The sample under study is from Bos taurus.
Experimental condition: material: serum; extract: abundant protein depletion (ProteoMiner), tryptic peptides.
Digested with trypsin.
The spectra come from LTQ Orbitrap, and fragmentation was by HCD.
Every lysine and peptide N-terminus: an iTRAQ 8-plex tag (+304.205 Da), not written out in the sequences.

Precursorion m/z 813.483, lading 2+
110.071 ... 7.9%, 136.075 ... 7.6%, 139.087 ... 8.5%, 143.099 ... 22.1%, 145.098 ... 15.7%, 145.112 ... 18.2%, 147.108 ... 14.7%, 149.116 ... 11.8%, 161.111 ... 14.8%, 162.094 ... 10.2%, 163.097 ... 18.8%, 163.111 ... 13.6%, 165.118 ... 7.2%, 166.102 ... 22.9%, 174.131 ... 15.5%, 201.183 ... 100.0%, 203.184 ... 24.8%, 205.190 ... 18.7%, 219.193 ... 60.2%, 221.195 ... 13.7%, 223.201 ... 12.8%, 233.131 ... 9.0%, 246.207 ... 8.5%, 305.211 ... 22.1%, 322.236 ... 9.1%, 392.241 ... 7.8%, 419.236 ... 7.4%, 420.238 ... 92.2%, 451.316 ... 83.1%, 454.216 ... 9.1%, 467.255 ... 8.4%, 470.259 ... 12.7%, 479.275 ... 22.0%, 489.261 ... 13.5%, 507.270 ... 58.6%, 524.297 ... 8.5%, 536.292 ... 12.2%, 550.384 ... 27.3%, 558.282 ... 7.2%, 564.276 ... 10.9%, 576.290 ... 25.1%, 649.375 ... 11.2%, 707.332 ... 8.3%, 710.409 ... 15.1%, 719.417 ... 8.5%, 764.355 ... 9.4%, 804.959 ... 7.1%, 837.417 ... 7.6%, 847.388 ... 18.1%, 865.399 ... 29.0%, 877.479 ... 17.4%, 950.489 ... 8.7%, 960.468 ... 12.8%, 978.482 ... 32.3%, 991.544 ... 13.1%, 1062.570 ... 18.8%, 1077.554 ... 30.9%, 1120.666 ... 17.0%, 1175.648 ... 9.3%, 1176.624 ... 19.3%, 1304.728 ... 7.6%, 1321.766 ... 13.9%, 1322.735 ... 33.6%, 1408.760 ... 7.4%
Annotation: 305.211 -> tag ion; 392.241 -> b(1); 451.316 -> y(1); 536.292 -> b(3); 649.375 -> b(4); 804.959 -> precursor-NH3^2; 877.479 -> b(6); 991.544 -> b(7); 1062.570 -> b(8); 1175.648 -> b(9)
First choice: SGSLLN(deam)NAIK
Certainty: 0.75
Could also be: SGSLLNN(deam)AIK (0.05); other (0.20)
Same sequence; the site is what is uncertain.
Precursor neutral mass: 1624.951 Da